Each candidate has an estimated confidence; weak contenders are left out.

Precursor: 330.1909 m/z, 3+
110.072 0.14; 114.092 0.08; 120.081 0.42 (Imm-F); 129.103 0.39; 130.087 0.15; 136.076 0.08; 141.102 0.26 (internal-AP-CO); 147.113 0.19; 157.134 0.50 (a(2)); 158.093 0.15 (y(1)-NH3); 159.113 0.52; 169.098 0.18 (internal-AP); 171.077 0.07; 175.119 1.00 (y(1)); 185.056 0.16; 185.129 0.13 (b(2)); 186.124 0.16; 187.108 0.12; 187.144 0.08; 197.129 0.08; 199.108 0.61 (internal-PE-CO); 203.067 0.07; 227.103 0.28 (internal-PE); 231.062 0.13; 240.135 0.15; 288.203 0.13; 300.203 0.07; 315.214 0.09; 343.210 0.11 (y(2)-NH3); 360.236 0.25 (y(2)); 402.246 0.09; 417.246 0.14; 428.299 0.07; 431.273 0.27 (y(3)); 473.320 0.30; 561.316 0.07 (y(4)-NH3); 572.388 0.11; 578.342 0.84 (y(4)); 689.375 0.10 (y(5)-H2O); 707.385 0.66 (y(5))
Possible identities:
1. LAPEFAK[Carbamidomethyl]R [90%]
Calculated monoisotopic mass: 987.5502 Da
Mass error: +0.7 ppm
Cleavages seen: 6 of 7
Observed mass: 987.551 Da

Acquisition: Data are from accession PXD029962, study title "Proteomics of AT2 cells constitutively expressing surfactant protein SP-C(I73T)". Sample source (organism): Mus musculus. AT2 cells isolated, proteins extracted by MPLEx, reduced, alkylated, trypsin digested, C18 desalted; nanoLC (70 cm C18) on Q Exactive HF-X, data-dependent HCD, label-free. Sample conditions: strain: C57BL/6J; material: isolated lung alveolar type 2 cells; genotype: Sftpc I73T knock-in with Emc3 deletion in AT2 cells (I73T/CreERT;Emc3 flox/flox). The digesting enzyme was trypsin. Method used for fragmentation: HCD.